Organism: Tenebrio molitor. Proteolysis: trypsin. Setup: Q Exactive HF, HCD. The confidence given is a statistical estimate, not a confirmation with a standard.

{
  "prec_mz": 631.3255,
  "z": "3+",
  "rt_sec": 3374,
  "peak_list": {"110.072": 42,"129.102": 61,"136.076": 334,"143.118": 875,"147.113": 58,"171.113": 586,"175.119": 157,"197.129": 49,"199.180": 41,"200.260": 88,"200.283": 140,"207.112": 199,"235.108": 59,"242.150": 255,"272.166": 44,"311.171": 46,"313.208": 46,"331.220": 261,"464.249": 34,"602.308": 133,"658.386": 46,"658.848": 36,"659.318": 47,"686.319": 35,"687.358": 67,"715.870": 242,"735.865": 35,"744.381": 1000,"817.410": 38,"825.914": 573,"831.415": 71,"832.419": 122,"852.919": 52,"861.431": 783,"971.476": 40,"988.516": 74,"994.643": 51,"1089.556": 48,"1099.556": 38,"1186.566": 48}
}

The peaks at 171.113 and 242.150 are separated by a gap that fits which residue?
The peaks are 71.037 apart, matching alanine (A) with residue mass 71.037.

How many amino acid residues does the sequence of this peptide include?
It has 18 residues.

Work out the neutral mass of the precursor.
The calculation (m/z − 1.00728) × 3 returns 1890.955 Da.

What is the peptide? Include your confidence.
AVAYGGGISQAQIETDRR 99%

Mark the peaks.
ion	m/z
y14(2+)	744.381
a2	143.118
y16(2+)	861.431
b2	171.113
y15(2+)	825.914
imm(Y)	136.076
y2	331.220
b3	242.150
y13(2+)	715.870
internal AY-CO	207.112
y1	175.119
y10(2+)	602.308
y8	988.516
y12(2+)	687.358
internal AY	235.108
y16-NH3(2+)	852.919
y2-H2O	313.208
y9-NH3	1099.556
y11(2+)	658.848
y14-NH3(2+)	735.865